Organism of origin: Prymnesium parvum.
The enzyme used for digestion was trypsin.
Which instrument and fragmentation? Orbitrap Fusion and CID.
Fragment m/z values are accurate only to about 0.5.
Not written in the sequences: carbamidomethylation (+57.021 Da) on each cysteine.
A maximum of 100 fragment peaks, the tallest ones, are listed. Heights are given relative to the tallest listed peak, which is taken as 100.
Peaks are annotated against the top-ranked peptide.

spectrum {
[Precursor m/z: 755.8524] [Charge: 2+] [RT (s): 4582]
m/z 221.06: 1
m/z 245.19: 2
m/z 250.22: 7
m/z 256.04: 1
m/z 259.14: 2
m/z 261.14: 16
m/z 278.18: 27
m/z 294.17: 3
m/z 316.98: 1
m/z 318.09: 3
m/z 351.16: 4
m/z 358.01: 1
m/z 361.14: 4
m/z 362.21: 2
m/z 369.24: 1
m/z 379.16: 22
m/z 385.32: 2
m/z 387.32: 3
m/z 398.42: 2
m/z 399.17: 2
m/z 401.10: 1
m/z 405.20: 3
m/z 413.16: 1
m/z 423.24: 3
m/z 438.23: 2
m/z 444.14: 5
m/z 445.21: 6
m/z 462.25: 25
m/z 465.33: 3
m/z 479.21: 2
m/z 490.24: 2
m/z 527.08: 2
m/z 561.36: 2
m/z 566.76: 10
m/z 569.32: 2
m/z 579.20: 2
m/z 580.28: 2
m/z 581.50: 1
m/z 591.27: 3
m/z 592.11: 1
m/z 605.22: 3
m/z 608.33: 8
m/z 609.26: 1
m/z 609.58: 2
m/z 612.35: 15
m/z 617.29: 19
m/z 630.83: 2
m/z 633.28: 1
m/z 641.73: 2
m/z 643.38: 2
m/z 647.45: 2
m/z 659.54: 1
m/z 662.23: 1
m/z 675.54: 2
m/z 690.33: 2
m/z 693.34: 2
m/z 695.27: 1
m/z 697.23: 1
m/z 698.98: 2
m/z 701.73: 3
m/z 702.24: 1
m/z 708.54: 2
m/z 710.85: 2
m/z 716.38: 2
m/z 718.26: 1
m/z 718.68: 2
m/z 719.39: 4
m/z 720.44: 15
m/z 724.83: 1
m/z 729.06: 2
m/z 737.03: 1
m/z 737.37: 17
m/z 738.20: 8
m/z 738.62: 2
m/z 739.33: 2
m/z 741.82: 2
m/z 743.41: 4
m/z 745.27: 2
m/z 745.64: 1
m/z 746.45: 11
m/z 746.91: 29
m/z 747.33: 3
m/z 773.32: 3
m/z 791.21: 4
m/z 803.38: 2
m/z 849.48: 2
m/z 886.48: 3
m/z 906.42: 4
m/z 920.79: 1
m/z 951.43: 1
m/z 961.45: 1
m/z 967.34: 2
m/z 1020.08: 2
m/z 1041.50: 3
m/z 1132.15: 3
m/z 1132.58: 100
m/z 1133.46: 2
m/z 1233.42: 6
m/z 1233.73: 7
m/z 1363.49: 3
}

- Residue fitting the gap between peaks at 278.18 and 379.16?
  Subtraction gives 100.98, which matches the residue mass of threonine (T) (101.05).

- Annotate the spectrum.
  m/z 423.24: y3+ +FEK
m/z 720.44: y6+ +PSL
m/z 906.42: y8+ +GE
m/z 1132.58: y10+ +PE
m/z 566.76: y10++
m/z 1233.73: y11+ +T
m/z 617.29: y11++
m/z 698.98: y12++ +Y
m/z 278.18: b2+ +NY
m/z 379.16: b3+ +T
m/z 605.22: b5+ +PE
m/z 791.21: b7+ +GE
m/z 259.14: y2-NH3+
m/z 405.20: y3-H2O+
m/z 261.14: b2-NH3+
m/z 361.14: b3-H2O+
m/z 773.32: b7-H2O+
m/z 250.22: a2+
m/z 351.16: a3+
m/z 746.91: p-H2O++
m/z 1133.46: y10+ isotope

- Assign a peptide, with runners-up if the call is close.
  NYTPEGEPSLFEK
Confidence: almost certain

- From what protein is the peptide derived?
  asparagine--tRNA ligase (AB1Y20_001835, A0AB34KAM8), residues 456 to 468.